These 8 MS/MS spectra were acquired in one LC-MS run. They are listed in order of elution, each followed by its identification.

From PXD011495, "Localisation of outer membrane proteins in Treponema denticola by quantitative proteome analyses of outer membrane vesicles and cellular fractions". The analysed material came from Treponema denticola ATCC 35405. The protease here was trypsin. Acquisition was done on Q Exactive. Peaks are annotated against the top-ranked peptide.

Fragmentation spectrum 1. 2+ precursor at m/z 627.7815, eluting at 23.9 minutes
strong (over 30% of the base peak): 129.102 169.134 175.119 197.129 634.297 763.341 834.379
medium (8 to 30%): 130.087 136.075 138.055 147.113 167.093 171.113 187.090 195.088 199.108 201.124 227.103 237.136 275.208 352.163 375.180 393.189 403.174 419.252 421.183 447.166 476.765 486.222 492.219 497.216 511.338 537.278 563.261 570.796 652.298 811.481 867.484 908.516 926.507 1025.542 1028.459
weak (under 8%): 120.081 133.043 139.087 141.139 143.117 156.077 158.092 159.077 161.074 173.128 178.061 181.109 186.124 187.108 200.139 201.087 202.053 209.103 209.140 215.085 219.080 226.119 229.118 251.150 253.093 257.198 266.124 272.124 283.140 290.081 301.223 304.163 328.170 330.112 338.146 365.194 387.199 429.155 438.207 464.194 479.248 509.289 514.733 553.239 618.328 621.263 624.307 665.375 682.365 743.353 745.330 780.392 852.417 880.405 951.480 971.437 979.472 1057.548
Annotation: y1 175.119, y2 304.163, y3 464.194, y4 563.261, y5 634.297, y6 763.341, y7 834.379, y8 971.437, y8(2+) 486.222, y9 1028.459, y9(2+) 514.733, b2 227.103, b4 421.183, b5 492.219, b6 621.263, y1-NH3 158.092, y3-NH3 447.166, y6-H2O 745.330, b4-H2O 403.174, a2 199.108, a4 393.189, internal AGH 266.124, internal AEA 272.124, internal HAE 338.146, imm(C(cam)) 133.043
Proposed sequence: [+26.0157]-EAGHAEAVC[+57.0215]ER - very likely
Taxon: Treponema denticola
Precursor neutral mass: 1253.548 Da

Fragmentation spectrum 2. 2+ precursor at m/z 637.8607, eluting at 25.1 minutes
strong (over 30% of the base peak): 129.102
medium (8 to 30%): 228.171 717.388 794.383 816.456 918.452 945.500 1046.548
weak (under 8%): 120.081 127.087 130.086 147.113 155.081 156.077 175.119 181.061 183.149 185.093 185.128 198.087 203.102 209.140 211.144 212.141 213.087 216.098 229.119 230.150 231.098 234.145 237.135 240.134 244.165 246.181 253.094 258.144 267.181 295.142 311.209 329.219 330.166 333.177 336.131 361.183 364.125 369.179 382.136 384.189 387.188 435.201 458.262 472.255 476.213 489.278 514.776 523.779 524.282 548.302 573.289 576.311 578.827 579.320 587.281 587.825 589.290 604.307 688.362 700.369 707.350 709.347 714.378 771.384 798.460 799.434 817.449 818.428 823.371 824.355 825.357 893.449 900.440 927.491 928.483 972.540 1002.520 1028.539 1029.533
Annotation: y1 147.113, y3 333.177, y4 489.278, y5 604.307, y6 717.388, y7 816.456, y8 945.500, y9 1046.548, y9(2+) 523.779, y10(2+) 587.825, b2 228.171, b3 329.219, b4 458.262, y1-H2O 129.102, y1-NH3 130.086, y2-H2O 258.144, y4-NH3 472.255, y5-NH3 587.281, y6-NH3 700.369, y7-NH3 799.434, y8-H2O 927.491, y9-H2O 1028.539, y9-H2O(2+) 514.776, b2-NH3 211.144, b3-H2O 311.209, internal TEV 330.166, y9(2+)+i 524.282
Proposed sequence: VKTEVLDRGEK picked at isotope +1 - near certain
Taxon: Treponema denticola
Precursor neutral mass: 1273.707 Da (M+1 peak)

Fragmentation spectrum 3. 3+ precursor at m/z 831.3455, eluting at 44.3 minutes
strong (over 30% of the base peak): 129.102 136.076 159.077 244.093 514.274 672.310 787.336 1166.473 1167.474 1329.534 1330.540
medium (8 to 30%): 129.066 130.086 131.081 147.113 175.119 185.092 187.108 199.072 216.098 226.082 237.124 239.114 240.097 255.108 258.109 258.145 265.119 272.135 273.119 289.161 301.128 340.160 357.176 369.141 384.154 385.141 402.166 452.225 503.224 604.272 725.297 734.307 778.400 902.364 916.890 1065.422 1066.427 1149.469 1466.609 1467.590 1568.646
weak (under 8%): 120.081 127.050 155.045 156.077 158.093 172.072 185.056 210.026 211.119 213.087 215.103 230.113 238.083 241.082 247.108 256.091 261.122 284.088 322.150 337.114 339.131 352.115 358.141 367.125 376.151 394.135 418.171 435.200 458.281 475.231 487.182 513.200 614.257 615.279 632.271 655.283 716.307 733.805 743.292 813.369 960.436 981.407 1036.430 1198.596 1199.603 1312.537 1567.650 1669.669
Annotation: y1 175.119, y2 289.161, y3 452.225, y5 672.310, y6 787.336, y7 902.364, y8 1065.422, y9 1166.473, y10 1329.534, y11 1466.609, y11(2+) 733.805, y12 1567.650, b2 159.077, b3 273.119, b4 402.166, y1-NH3 158.093, y2-NH3 272.135, y3-NH3 435.200, y5-NH3 655.283, y11-NH3(2+) 725.297, y16-NH3(2+) 1036.430, b3-H2O 255.108, b3-NH3 256.091, b4-H2O 384.154, b5-NH3 513.200, a2 131.081, internal GN 172.072, internal TH-CO 211.119, internal NE-CO 216.098, internal NE-H2O 226.082, internal EQ-CO 230.113, internal YT-CO 237.124, internal TH 239.114, internal EQ-H2O 240.097, internal NE 244.093, internal YT-H2O 247.108, internal EQ 258.109, internal YT 265.119, internal HY 301.128, internal TTH-H2O 322.150, internal TTH 340.160, internal YTTH 503.224, imm(Y) 136.076, y11(2+)+i 734.307, y8+i 1066.427, y9+i 1167.474, y10+i 1330.540, y12+i 1568.646
Proposed sequence: TGNEQEYTTHYTYDDGYYNR picked at isotope +2 - near certain
Taxon: Treponema denticola
Precursor neutral mass: 2491.015 Da (M+2 peak)

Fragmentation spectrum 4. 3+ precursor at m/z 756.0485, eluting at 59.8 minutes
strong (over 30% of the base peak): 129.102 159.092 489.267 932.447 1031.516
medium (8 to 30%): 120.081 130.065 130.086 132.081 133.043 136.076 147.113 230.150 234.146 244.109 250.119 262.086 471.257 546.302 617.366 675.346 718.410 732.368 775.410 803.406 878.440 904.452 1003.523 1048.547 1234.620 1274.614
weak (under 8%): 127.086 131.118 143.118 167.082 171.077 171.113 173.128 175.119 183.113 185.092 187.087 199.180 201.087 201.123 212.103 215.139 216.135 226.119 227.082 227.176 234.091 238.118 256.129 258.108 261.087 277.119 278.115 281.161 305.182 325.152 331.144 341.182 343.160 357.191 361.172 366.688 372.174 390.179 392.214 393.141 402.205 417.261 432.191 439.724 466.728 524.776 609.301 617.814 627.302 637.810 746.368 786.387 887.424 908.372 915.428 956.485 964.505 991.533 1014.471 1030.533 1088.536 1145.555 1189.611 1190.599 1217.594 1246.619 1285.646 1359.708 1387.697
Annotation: y1 147.113, y2 234.146, y3 305.182, y4 392.214, y5 489.267, y6 617.366, y7 718.410, y8 878.440, y8(2+) 439.724, y9 991.533, y10 1048.547, y10(2+) 524.776, y11 1234.620, y11(2+) 617.814, b3 417.261, b4 546.302, b5 675.346, b6 732.368, b6(2+) 366.688, b7 803.406, b7(2+) 402.205, b8 932.447, b8(2+) 466.728, b9 1031.516, b10 1217.594, b10(2+) 609.301, b11 1274.614, b11(2+) 637.810, b12 1387.697, y1-H2O 129.102, y1-NH3 130.086, y2-H2O 216.135, y5-H2O 471.257, y10-H2O 1030.533, b8-NH3 915.428, a7 775.410, a8 904.452, a9 1003.523, a11 1246.619, a12 1359.708, internal GL-CO 143.118, internal PS-H2O 167.082, internal GL 171.113, internal PS 185.092, internal AE 201.087, internal TK 230.150, internal C[+57.0215]T-CO 234.091, internal PSA-H2O 238.118, internal WG 244.109, internal PSA 256.129, internal EGA 258.108, internal C[+57.0215]T 262.086, internal GLC[+57.0215] 331.144, internal PSAS 343.160, internal WGL 357.191, internal IEE 372.174, internal C[+57.0215]TK 390.179, internal GLC[+57.0215]T 432.191, imm(F) 120.081, imm(C(cam)) 133.043, imm(W) 159.092
Proposed sequence: RFIEEGAEVWGLC[+57.0215]TKPSASK picked at isotope +1 - near certain
Taxon: Treponema denticola
Precursor neutral mass: 2265.124 Da (M+1 peak)

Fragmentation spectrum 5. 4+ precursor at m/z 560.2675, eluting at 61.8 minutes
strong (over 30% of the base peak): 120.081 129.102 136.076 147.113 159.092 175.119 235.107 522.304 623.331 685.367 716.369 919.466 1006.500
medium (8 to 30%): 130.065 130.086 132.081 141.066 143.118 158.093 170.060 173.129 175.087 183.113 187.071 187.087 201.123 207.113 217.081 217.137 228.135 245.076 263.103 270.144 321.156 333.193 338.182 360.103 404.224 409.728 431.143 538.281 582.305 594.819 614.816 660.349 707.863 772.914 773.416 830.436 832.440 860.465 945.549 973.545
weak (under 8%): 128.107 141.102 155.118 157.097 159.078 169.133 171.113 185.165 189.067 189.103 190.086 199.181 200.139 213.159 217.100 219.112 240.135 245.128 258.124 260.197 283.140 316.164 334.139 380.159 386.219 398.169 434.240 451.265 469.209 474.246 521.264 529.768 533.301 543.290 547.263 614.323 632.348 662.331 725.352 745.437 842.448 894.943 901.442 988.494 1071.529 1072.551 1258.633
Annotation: y1 175.119, y4 533.301, y6(2+) 409.728, y7(2+) 474.246, y8(2+) 538.281, y9(2+) 594.819, y10(2+) 623.331, y11(2+) 716.369, y12(2+) 772.914, y13(2+) 830.436, y14(2+) 894.943, b2 263.103, b3 334.139, y1-NH3 158.093, y8-NH3(2+) 529.768, y10-H2O(2+) 614.323, y10-NH3(2+) 614.816, y11-NH3(2+) 707.863, a2 235.107, internal DED 360.103, internal ADED 431.143, imm(F) 120.081, imm(W) 159.092, y12(2+)+i 773.416
Proposed sequence: DFADEDLWGIQEERETKR picked at isotope +1 - near certain
Taxon: Treponema denticola
Precursor neutral mass: 2237.041 Da (M+1 peak)

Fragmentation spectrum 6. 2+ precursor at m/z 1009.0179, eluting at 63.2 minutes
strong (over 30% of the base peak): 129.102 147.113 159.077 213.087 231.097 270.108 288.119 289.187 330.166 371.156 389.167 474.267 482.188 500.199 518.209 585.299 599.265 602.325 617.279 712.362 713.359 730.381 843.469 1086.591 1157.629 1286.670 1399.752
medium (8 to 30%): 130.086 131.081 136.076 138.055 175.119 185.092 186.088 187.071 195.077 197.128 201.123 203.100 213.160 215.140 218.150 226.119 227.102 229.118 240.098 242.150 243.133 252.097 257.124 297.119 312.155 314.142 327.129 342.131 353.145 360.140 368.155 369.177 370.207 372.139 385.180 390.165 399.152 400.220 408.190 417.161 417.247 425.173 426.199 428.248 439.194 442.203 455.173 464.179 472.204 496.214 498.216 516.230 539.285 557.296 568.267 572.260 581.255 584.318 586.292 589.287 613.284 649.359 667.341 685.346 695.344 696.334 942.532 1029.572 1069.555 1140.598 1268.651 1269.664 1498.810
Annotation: y1 147.113, y2 218.150, y3 289.187, y4 417.247, y5 474.267, y6 602.325, y7 730.381, y8 843.469, y9 942.532, y10 1029.572, y11 1086.591, y12 1157.629, y14 1399.752, y15 1498.810, b2 159.077, b3 288.119, b4 389.167, b5 518.209, b6 617.279, y1-H2O 129.102, y1-NH3 130.086, y2-NH3 201.123, y4-NH3 400.220, y6-NH3 585.299, y7-NH3 713.359, y11-NH3 1069.555, y12-NH3 1140.598, b3-H2O 270.108, b4-H2O 371.156, b5-H2O 500.199, b6-H2O 599.265, a2 131.081, a6 589.287, internal QG 186.088, internal GE 187.071, internal ET-H2O 213.087, internal VL 213.160, internal LE-CO 215.140, internal EV 229.118, internal ET 231.097, internal LQ 242.150, internal LE 243.133, internal QQ 257.124, internal TEV-H2O 312.155, internal TEV 330.166, internal ETE-H2O 342.131, internal ETE 360.140, internal LQQ 370.207, internal QGQA 385.180, internal GETE 417.161, internal SVLQ 428.248, internal QQGQ 442.203
Proposed sequence: TGETEVLEAGSVLQQGQAAK picked at isotope +1 - near certain
Taxon: Treponema denticola
Precursor neutral mass: 2016.021 Da (M+1 peak)

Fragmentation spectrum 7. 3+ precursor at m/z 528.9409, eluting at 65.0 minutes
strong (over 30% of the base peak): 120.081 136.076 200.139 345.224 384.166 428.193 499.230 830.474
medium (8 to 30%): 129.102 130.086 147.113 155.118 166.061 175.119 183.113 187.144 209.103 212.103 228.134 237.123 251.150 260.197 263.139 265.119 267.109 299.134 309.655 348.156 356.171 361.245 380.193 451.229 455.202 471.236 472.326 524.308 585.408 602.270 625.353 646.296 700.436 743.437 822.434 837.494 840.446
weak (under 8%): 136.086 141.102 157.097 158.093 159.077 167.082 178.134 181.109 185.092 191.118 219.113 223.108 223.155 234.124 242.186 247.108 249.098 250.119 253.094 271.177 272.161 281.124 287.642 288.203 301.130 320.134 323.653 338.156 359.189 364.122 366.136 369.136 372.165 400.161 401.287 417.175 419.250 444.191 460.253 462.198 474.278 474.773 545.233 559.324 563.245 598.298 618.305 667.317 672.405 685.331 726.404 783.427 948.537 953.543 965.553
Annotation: y1 147.113, y2 260.197, y3 361.245, y4 524.308, y5 625.353, y6 726.404, y7 783.427, y8 840.446, b3 428.193, b4 499.230, b4(2+) 250.119, b5 646.296, b5(2+) 323.653, y1-H2O 129.102, y1-NH3 130.086, y2-H2O 242.186, y8-H2O 822.434, a2 263.139, a4 471.236, a5 618.305, internal HAF 356.171, internal YHA 372.165, imm(F) 120.081, imm(Y) 136.076
Proposed sequence: [+26.0157]-TYHAFVGGTTYTLK - very likely
Taxon: Treponema denticola
Precursor neutral mass: 1583.801 Da

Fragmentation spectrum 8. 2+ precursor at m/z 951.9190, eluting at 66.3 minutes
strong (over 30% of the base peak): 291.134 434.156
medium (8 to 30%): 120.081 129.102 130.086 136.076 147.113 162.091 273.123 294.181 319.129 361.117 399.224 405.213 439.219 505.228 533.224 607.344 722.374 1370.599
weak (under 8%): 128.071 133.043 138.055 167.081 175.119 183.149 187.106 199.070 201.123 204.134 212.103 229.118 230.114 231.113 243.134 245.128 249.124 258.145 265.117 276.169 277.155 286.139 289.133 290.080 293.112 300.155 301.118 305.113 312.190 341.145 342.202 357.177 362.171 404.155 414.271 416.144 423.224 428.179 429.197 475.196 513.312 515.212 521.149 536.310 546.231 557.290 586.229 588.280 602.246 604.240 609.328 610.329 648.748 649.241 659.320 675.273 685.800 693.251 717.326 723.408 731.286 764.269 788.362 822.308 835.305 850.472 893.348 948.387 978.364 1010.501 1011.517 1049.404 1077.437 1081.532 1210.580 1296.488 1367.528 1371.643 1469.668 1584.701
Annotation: y1 147.113, y2 294.181, y3 423.224, y4 536.310, y5 607.344, y6 722.374, y7 850.472, y8 1010.501, y9 1081.532, y10 1210.580, y11 1370.599, y11(2+) 685.800, y12 1469.668, y13 1584.701, b2 319.129, b3 434.156, b4 533.224, b5 693.251, b6 822.308, b7 893.348, b10 1296.488, b10(2+) 648.748, b11 1367.528, y1-H2O 129.102, y1-NH3 130.086, y2-H2O 276.169, y2-NH3 277.155, y3-H2O 405.213, b2-H2O 301.118, b3-H2O 416.144, b4-H2O 515.212, a1 128.071, a2 291.134, a4 505.228, internal IE 243.134, internal C[+57.0215]K 289.133, internal C[+57.0215]E 290.080, internal DAI 300.155, internal C[+57.0215]EA 361.117, internal DAIE 429.197, internal AC[+57.0215]KD 475.196, internal C[+57.0215]EAC[+57.0215] 521.149, imm(F) 120.081, imm(C(cam)) 133.043, imm(Y) 136.076
Proposed sequence: [+26.0157]-EYDVC[+57.0215]EAC[+57.0215]KDAIEFK - very likely
Taxon: Treponema denticola
Precursor neutral mass: 1901.823 Da